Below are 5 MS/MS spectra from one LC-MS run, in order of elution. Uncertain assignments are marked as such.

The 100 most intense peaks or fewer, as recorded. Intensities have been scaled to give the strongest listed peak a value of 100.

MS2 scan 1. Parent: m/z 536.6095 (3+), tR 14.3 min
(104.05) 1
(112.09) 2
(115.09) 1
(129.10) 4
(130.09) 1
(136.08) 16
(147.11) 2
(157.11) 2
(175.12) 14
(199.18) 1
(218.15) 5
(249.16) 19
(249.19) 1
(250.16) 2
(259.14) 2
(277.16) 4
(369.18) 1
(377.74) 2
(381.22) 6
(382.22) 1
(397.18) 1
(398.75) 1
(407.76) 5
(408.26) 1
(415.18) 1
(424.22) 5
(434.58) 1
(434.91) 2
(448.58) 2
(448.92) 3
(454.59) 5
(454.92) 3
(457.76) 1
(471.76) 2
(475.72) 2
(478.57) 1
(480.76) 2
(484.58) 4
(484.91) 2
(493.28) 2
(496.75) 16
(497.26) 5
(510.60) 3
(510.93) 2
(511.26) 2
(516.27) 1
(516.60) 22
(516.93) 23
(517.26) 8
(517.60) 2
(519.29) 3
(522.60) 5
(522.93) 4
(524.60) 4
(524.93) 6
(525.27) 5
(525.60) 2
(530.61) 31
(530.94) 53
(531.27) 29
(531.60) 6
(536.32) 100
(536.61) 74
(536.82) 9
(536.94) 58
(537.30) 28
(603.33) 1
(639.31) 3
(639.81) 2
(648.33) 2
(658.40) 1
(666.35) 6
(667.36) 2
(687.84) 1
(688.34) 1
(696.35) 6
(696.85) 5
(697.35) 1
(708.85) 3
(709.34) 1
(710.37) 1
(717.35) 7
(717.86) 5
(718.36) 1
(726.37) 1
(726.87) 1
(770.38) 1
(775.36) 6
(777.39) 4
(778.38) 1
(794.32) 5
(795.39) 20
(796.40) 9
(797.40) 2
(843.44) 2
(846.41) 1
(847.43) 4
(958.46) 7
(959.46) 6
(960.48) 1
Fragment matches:
175.12: y1
658.40: y5
407.76: y6 2+
603.33: y9 2+
454.59: y10 3+
794.32: b6
475.72: b7 2+
639.31: b10 2+
717.35: b11 2+
157.11: y1-H2O
398.75: y6-H2O 2+
708.85: b11-NH3 2+
530.61: parent-H2O 3+
530.94: parent-NH3 3+
536.61: parent 3+
104.05: M immonium
112.09: R-NH3 immonium
408.26: y6 2+ iso1
454.92: y10 3+ iso1
531.27: parent-NH3 3+ iso1
531.60: parent-NH3 3+ iso2
536.94: parent 3+ iso1
639.81: b10 2+ iso1
709.34: b11-NH3 2+ iso1
717.86: b11 2+ iso1
718.36: b11 2+ iso2
Peptide matches:
1. MDREFDRVVERR | 0.99
Mods: none
Chemical formula: C66H110N24O21S
Error: +4.3 ppm
Order taken from the database: M1-D2, E4-D6, V8-E10

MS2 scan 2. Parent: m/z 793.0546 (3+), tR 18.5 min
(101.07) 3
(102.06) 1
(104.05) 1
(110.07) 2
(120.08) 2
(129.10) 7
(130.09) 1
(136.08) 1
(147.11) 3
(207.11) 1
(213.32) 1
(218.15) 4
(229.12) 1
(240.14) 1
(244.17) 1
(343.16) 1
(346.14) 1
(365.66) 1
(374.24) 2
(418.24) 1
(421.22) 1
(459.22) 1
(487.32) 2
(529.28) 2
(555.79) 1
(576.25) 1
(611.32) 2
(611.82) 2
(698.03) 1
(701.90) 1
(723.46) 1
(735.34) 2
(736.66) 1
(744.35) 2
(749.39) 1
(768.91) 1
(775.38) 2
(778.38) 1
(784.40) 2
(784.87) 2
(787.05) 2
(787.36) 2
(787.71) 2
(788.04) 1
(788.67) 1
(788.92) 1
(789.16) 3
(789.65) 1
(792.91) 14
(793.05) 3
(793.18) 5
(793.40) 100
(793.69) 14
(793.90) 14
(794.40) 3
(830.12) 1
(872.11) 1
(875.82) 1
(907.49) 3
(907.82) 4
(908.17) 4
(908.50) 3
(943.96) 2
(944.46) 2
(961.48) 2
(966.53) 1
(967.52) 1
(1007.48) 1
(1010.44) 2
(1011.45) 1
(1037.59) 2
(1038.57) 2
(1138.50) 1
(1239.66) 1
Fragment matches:
147.11: y1
218.15: y2
374.24: y4
487.32: y5
244.17: y5 2+
723.46: y7
966.53: y9
1037.59: y10
778.38: y14 2+
1007.48: y18 2+
735.34: b6
129.10: y1-H2O
130.09: y1-NH3
346.14: b3-H2O
207.11: a2
787.05: parent-H2O 3+
787.36: parent-NH3 3+
793.05: parent 3+
101.07: Q immonium
102.06: E immonium
104.05: M immonium
110.07: H immonium
120.08: F immonium
Peptide matches:
1. FSEKNESGM(ox)QWADQHVIGVAK | 0.75
2. FSEKNESGMQW(ox)ADQHVIGVAK | 0.20

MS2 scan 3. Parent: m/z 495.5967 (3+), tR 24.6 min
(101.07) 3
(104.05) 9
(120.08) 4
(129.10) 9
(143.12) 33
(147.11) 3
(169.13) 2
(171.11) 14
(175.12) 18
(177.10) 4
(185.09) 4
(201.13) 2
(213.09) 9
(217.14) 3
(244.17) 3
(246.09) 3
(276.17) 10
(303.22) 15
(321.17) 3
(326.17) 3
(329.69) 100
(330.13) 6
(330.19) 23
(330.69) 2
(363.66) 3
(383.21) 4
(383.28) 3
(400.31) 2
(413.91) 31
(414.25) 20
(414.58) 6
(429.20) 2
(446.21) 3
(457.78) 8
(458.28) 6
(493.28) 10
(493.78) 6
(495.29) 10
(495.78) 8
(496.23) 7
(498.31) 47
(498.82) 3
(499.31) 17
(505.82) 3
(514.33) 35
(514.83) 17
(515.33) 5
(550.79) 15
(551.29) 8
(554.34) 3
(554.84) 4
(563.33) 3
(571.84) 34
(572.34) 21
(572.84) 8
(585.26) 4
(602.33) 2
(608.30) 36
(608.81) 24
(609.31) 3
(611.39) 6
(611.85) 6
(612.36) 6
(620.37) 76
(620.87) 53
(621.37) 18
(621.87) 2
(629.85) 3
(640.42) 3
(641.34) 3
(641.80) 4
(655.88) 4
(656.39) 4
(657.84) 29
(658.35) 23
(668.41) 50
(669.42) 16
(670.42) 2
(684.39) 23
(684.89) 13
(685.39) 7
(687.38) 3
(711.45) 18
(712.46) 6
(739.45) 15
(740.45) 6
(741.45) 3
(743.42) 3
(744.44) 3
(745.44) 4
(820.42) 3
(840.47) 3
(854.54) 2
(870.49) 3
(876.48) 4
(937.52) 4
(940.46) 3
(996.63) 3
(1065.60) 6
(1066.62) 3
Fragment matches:
175.12: y1
276.17: y2
329.69: y5 2+
493.28: y8 2+
550.79: y9 2+
608.30: y10 2+
657.84: y11 2+
171.11: b2
641.34: y5-NH3
321.17: y5-NH3 2+
143.12: a2
326.17: int IDP
330.13: int VDD
383.21: int PRE
429.20: int VDDV
330.19: y5 2+ iso1
330.69: y5 2+ iso2
493.78: y8 2+ iso1
551.29: y9 2+ iso1
608.81: y10 2+ iso1
609.31: y10 2+ iso2
658.35: y11 2+ iso1
Peptide matches:
1. GLVDDVIDPRETR | 0.99
Mods: none
Chemical formula: C62H105N19O23
Error: +3.5 ppm
Order taken from the database: G1-L2, V6-D8, P9-E11
Likely co-fragmented peptide: RLLDLGAPDIIVRNEKR (4+), giving y2 303.22, b3 383.28, b4 498.31, b5 611.39, b6 668.41, b7 739.45

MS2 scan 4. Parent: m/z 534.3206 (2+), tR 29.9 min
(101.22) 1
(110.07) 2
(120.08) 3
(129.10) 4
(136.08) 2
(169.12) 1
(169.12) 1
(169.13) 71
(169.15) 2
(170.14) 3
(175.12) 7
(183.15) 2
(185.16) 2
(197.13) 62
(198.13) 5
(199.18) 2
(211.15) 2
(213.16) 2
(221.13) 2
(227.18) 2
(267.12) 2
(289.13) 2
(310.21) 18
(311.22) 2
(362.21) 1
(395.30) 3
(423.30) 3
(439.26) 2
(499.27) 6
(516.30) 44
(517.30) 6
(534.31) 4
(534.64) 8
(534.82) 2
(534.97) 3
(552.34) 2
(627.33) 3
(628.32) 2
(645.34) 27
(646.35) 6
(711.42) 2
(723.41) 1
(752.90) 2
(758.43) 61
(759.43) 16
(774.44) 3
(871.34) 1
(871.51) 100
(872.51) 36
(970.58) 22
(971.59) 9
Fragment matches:
758.43: y8
871.51: y9
197.13: b2
310.21: b3
169.13: a2
534.31: parent 2+
183.15: int PL-CO
211.15: int PL
170.14: a2 iso1
198.13: b2 iso1
311.22: b3 iso1
759.43: y8 iso1
872.51: y9 iso1
Peptide matches:
1. VPLTAARVPGS | 0.30

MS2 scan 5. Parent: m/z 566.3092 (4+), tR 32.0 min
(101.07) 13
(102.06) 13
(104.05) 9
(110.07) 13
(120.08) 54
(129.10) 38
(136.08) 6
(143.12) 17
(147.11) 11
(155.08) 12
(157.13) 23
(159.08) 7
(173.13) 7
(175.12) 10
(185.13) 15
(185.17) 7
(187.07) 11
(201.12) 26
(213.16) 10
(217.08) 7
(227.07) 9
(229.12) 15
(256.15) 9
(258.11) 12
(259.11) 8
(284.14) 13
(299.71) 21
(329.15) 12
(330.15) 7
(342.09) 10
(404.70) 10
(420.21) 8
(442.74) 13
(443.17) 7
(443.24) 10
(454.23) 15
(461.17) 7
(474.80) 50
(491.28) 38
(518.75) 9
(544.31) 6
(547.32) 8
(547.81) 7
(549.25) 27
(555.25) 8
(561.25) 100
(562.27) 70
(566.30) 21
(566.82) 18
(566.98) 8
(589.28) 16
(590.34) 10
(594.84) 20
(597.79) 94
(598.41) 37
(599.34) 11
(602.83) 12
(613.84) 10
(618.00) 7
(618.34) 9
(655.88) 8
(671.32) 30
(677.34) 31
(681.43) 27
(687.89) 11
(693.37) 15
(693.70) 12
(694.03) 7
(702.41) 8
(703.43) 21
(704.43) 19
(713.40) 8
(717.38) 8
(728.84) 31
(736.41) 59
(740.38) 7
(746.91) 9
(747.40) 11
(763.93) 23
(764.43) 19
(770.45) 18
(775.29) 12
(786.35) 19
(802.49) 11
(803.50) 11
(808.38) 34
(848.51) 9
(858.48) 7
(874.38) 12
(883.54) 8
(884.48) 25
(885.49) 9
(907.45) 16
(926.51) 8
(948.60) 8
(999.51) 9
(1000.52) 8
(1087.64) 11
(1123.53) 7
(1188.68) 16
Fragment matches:
175.12: y1
884.48: y7
442.74: y7 2+
999.51: y8
613.84: y10 2+
926.51: y15 2+
618.00: y15 3+
693.37: y17 3+
185.13: b2
677.34: b6-H2O
157.13: a2
101.07: Q immonium
102.06: E immonium
110.07: H immonium
120.08: F immonium
443.24: y7 2+ iso1
618.34: y15 3+ iso1
693.70: y17 3+ iso1
694.03: y17 3+ iso2
885.49: y7 iso1
1000.52: y8 iso1
Peptide matches:
1. IAPEHFELVVKDPQQWLGR | 0.99
Mods: none
Chemical formula: C105H160N28O28
Error: +5.3 ppm
Order taken from the database: I1-A2, P3-E4, H5-V9, V10-K11, P13-G18
Likely co-fragmented peptide: QDDFASEVMKEMNR (3+), giving y3 420.21, y4 549.25, y6 808.38, y7 907.45, y9 1123.53

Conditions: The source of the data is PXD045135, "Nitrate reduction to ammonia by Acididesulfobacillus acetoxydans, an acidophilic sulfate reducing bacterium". The biological material was derived from Acididesulfobacillus acetoxydans. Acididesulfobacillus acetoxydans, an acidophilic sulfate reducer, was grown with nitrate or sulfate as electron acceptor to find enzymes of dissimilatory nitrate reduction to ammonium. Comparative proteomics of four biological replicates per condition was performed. Sample conditions: strain: DSM 29876; material: cells; medium: anoxic basal medium with glycerol and yeast extract; time: mid-exponential phase; treatment: sulfate as electron acceptor (20 mM sulfate). The protein sample was treated with trypsin for digestion. Instrument: Orbitrap Exploris 480 (fragmentation by HCD).